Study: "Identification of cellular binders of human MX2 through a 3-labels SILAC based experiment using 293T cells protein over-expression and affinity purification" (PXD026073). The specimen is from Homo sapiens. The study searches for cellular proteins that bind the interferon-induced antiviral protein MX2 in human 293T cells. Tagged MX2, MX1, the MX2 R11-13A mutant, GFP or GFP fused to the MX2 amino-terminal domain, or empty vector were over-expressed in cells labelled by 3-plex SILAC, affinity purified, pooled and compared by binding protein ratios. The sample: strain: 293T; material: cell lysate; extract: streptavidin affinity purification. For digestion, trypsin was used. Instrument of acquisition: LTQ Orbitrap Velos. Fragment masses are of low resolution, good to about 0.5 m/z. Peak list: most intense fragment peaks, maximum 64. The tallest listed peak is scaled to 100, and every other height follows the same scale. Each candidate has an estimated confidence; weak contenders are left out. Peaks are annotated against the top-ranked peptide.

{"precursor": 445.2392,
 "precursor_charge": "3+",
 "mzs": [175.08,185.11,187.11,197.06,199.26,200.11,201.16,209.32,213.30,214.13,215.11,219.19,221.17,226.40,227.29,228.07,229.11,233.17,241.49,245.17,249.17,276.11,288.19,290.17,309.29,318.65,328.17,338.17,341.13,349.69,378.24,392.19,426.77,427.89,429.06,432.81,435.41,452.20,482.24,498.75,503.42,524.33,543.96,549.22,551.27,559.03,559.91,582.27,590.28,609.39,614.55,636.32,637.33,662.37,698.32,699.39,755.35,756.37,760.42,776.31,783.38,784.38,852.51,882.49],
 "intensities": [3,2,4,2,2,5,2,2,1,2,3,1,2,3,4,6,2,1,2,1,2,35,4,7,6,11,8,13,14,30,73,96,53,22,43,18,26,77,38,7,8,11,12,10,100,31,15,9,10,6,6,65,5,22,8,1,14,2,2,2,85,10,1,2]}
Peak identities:
175.08 y1
276.11 y4(2+)
290.17 b5(2+)
318.65 b6(2+)
338.17 y2
341.13 a3
349.69 y5(2+)
378.24 y6(2+)
392.19 b7(2+)
426.77 y7(2+)
432.81 b8-18(2+)
452.20 y3
482.24 b4
498.75 b9(2+)
551.27 y4
636.32 b6
637.33 b6 iso1
698.32 y5
699.39 y5 iso1
755.35 y6
756.37 y6 iso1
783.38 b7
784.38 b7 iso1
882.49 b8
Candidate peptides:
#1 (+26)-GRELPGFVNYR, 0.45
#2 none of these, 0.55
Measured neutral mass: 1332.696 Da